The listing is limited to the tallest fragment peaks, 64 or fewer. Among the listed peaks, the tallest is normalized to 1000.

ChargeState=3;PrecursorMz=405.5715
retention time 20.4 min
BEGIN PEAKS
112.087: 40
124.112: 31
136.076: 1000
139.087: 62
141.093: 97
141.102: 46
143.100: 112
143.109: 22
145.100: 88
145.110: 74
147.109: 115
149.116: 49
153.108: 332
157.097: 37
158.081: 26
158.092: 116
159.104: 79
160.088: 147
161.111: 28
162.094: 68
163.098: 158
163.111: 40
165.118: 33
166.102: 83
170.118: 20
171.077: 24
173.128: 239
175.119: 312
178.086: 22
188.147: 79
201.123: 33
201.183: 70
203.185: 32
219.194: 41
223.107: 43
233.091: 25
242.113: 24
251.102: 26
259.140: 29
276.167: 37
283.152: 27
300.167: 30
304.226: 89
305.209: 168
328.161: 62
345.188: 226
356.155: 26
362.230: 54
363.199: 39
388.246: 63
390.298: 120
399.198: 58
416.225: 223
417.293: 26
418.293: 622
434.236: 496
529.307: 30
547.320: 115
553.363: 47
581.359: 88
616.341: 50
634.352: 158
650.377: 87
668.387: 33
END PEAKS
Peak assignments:
- 112.087: R-NH3 immonium
- 136.076: Y immonium
- 158.092: y1-NH3
- 173.128: internal-SI-CO
- 175.119: y1
- 201.123: internal-SI
- 223.107: internal-YS-CO
- 233.091: internal-YS-H2O
- 251.102: internal-YS
- 259.140: y2-NH3
- 276.167: y2
- 345.188: y3-H2O
- 363.199: y3
- 390.298: a1
- 416.225: y4-H2O
- 418.293: b1
- 434.236: y4
- 529.307: y5-H2O
- 547.320: y5
- 553.363: a2
- 581.359: b2
- 616.341: y6-H2O
- 634.352: y6
- 650.377: b3-H2O
- 668.387: b3
Likeliest peptide: (+304.21)-LYSIASTR
ID confidence: 99%
Modifications: an iTRAQ 8-plex tag on the N-terminus
Theoretical neutral mass: 1213.6973 Da
Share of listed intensity explained: 62%
Cleavages seen: 7 of 7
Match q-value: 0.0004
Source protein: Ferredoxin--NADP reductase (petH, B0JT35)
Location: 178-185
Measured neutral mass: 1213.693 Da
Order not fixed by the main ion series: none

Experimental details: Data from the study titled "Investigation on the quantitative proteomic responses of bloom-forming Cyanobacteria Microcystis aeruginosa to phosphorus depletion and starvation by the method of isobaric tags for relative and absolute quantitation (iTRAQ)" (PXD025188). The specimen is from Microcystis aeruginosa. Sample details: strain: FACHB-905; material: cells; medium: BG-11 with varied phosphorus; time: 7 days; mixed conditions: phosphorus 5.4 mg/L (2 replicates), 0.054 mg/L (3 replicates), 0 mg/L (3 replicates); fraction: SCX fraction 5. Digestion of the proteins employed trypsin. The measurements used Q Exactive HF as the mass spectrometer and HCD for fragmentation.